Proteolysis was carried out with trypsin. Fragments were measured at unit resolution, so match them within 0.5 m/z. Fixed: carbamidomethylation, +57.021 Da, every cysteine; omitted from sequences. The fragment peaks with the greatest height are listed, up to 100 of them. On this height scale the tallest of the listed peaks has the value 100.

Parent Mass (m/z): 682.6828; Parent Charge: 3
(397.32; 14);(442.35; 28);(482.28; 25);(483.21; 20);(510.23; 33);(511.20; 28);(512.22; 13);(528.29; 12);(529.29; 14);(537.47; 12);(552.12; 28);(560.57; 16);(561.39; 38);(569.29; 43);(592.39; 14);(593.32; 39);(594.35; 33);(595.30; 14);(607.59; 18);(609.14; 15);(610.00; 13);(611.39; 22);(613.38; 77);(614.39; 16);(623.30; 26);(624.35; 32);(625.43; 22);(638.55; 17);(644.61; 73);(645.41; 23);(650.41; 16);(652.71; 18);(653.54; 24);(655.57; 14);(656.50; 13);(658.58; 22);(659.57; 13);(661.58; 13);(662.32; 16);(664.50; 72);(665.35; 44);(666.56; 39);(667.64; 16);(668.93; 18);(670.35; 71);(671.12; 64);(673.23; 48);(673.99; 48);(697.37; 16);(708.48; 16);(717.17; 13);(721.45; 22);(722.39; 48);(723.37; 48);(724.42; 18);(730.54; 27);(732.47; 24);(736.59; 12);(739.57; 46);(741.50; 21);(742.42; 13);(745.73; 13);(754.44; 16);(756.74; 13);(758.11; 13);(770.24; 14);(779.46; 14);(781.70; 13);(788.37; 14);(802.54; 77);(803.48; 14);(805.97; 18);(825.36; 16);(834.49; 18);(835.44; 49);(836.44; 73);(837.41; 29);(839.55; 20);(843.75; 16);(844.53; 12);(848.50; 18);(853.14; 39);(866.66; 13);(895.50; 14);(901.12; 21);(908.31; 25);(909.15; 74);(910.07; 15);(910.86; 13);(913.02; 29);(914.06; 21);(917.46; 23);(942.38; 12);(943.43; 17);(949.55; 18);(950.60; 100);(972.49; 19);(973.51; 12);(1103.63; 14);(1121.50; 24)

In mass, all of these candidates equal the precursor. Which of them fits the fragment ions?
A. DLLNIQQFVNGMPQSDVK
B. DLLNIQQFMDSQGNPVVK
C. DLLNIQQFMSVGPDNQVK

The answer is B.

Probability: 99%
Fragment annotation: 442.35 is y(4), 569.29 is b(5), 611.39 is y(11)(2+), 613.38 is y(6), 614.39 is y(6)+i, 653.54 is b(11)(2+), 697.37 is b(6), 723.37 is y(7)-H2O, 724.42 is y(7)-H2O+i, 739.57 is y(13)(2+), 741.50 is y(7), 742.42 is y(7)+i, 825.36 is b(7), 853.14 is y(15)(2+), 943.43 is y(9), 950.60 is b(17)(2+), 972.49 is b(8), 973.51 is b(8)+i, 1103.63 is b(9)